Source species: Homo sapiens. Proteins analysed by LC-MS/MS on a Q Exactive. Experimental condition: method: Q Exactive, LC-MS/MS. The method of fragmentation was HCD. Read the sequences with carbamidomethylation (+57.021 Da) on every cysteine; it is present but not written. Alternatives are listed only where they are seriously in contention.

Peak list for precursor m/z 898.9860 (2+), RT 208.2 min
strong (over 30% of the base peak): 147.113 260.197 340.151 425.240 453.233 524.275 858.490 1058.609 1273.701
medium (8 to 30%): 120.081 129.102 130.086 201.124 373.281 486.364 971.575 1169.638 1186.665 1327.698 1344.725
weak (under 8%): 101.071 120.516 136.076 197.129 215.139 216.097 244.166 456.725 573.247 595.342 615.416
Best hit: [-17.0265]-QLDIASQSLDQEILLK - 0.99
Theoretical neutral mass: 1795.9567 Da | Error: +0.4 ppm | Cleavages seen: 11 of 15 | Source protein: Bcl-2-like protein 13 (BCL2L13, Q9BXK5) | Taxon: Homo sapiens | Observed mass: 1795.957 Da | Stretches of unproven order: Q1-D3, D10-E12
Peak assignments:
immonium Q	101.071
y1-18	129.102
y1-17	130.086
y1	147.113
a2	197.129
internal SL	201.124
internal SQ	216.097
y2	260.197
b3	340.151
y3	373.281
a4	425.240
b4	453.233
y4	486.364
b5	524.275
y7	858.490
y8	971.575
y9	1058.609
y10-17	1169.638
y10	1186.665
y11	1273.701
y12-17	1327.698
y12	1344.725